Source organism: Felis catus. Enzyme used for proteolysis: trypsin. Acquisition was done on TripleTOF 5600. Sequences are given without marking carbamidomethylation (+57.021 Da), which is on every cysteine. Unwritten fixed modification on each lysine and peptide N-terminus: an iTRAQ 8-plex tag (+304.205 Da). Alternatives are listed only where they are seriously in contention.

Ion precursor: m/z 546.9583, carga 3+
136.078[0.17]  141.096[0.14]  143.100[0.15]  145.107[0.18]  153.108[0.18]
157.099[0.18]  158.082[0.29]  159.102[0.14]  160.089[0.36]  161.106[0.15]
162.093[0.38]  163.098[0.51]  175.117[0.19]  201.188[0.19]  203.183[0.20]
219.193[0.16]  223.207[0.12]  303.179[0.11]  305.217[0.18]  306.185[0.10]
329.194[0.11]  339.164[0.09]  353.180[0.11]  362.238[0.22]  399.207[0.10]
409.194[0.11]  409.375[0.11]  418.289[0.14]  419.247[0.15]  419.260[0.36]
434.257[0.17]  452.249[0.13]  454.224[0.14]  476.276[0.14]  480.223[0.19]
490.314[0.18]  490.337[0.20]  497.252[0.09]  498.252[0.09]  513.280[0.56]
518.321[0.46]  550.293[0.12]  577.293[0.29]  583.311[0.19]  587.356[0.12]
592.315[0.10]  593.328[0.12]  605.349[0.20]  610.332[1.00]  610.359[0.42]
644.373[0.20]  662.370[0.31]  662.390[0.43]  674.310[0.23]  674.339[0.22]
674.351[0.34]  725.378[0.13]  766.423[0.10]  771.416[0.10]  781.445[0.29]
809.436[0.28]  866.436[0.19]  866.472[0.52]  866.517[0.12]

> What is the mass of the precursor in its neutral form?
Neutral mass = 3 × (m/z − 1.00728) = 1637.853 Da.

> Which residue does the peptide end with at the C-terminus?
R, arginine.

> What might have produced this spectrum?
{"GGVSGFGVPPASM(ox)R": 0.99}

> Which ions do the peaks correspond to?
y1 175.117, internal PPAS 353.180, b1 362.238, y3 409.194, b2 419.260, y4 480.223, a3 490.337, y5-CH4SO 513.280, b3 518.321, b4-H2O 587.356, b4 605.349, y6-CH4SO 610.332, b5-H2O 644.373, b5 662.370, y6 674.339, y8-CH4SO 766.423, b6 809.436, b7 866.472

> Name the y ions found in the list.
y1, y3, y4 and y6.